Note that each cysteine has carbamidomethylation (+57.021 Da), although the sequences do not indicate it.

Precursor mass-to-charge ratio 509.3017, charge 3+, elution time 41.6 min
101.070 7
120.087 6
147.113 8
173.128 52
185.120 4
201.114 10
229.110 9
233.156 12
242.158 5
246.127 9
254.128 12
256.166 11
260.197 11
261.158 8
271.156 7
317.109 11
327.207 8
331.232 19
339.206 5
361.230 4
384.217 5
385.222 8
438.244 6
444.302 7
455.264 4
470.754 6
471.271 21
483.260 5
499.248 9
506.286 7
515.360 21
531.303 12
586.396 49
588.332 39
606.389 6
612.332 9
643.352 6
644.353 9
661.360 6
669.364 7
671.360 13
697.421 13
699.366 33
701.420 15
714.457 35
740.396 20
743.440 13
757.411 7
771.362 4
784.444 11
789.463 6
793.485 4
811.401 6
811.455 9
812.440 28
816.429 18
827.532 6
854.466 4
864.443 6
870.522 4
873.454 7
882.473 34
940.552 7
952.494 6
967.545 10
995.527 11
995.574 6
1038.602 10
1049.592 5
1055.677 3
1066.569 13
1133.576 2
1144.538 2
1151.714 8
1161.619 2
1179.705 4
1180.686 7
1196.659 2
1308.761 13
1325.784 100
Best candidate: SINRPMLQAAIALK
Reliability: very strong, 99%
Other possibilities: none found
Elemental formula: C67H120N20O18S
Protein match: Bifunctional epoxide hydrolase 2 (Ephx2, P34914)
Location: 100-113
Precursor neutral mass: 1524.883 Da
Marked peaks: 101.07 imm(Q), 147.11 y1, 173.13 a2, 256.17 int(AAI), 260.20 y2, 327.21 int(AAIA), 331.23 y3, 470.75 b8^2, 471.27 b4, 499.25 int(NRPM), 515.36 y5, 586.40 y6, 697.42 y7-17, 699.37 b6, 714.46 y7, 812.44 b7, 827.53 y8, 1038.60 y10-17, 1308.76 y12-17, 1325.78 y12

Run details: Taxon: Mus musculus. Enzyme: trypsin. These spectra were measured on TripleTOF 5600.